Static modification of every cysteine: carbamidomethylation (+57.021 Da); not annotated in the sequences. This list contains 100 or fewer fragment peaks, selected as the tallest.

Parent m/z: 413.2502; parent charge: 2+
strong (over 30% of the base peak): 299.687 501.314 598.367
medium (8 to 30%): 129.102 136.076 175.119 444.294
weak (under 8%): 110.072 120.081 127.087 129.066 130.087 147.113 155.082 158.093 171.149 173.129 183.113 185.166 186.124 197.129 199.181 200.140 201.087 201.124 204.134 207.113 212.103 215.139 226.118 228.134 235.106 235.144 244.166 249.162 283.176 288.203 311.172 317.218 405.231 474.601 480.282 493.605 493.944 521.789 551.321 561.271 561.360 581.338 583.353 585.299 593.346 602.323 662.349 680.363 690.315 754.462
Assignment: AGVPGGVIR (confident, 99%)
Modified residues: none; Error: -1.2 ppm
Annotated peaks:
- 299.687: y6^2
- 598.367: y6
- 501.314: y5
- 175.119: y1
- 444.294: y4
- 228.134: b3
- 155.082: internal PG
- 311.172: internal GVPG
- 129.066: b2
- 581.338: y6-NH3
- 288.203: y2
- 127.087: internal PG-CO
- 200.140: a3
- 158.093: y1-NH3
- 754.462: y8
- 212.103: internal PGG
- 197.129: internal VP

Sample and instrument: The sample was prepared from Homo sapiens. Cleavage enzyme: trypsin. Fragmentation was done with HCD.